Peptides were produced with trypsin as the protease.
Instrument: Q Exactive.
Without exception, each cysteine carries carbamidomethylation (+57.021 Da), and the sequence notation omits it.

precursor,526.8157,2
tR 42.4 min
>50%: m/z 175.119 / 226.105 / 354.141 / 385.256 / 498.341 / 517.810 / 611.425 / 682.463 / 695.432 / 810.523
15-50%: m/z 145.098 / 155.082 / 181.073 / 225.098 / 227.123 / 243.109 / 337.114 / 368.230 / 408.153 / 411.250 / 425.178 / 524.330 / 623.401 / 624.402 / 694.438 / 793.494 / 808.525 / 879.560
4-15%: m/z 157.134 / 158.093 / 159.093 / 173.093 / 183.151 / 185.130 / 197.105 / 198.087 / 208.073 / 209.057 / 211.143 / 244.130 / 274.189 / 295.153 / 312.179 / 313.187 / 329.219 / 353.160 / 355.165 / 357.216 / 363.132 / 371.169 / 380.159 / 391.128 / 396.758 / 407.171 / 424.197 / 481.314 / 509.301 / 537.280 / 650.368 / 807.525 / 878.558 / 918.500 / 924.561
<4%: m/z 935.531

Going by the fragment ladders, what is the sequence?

Precursor neutral mass is 1051.617 Da (m/z 526.8157, charge state 2+).

The y ions, taken from the C-terminus, build up from water plus a proton (19.018):
y1 175.119: +156.101 = R
y3 385.256: +210.137 = possibly L/I + P (order not shown)
y4 498.341: +113.085 = L/I
y5 611.425: +113.084 = L/I
y6 682.463: +71.038 = A
y7 810.523: +128.060 = Q
y8 924.561: +114.038 = N
The whole peptide (MH+) lies 128.06 above the last y ion, matching Q

Series: b; read from: N-terminus; start: a proton (1.007):
b2 243.109: +242.102 = possibly N + Q (order not shown)
b3 371.169: +128.060 = Q

Together the steps give QNQALL[210.137]R, with each open stretch written as its mass. I and L are not distinguished.

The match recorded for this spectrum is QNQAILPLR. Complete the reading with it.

Gap 210.137 -> PL (210.137)
Whole peptide: calculated 1051.614 Da, measured 1051.617.

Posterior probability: 99%
Matched peaks: {"internal AI-CO": 157.134, "y1-NH3": 158.093, "y1": 175.119, "internal LP-CO": 183.151, "internal AI": 185.130, "internal LP": 211.143, "b2-H2O": 225.098, "b2": 243.109, "internal QAI": 313.187, "b3-H2O": 353.160, "b3-NH3": 354.141, "y3-NH3": 368.230, "b3": 371.169, "y3": 385.256, "b4-H2O": 424.197, "b4-NH3": 425.178, "y4-NH3": 481.314, "y4": 498.341, "p-H2O²⁺": 517.810, "b5-H2O": 537.280, "y5": 611.425, "b6-H2O": 650.368, "y6": 682.463, "y7-NH3": 793.494, "y7": 810.523, "y8": 924.561}
Probable co-eluting peptide: ATALAVLVHR, charge 2, m/z 525.83; its peaks: b2 173.093, b3 244.130, y2 312.179, b4 357.216, y3 411.250, y4 524.330, y5 623.401, y6 694.438, y7 807.525, y8 878.558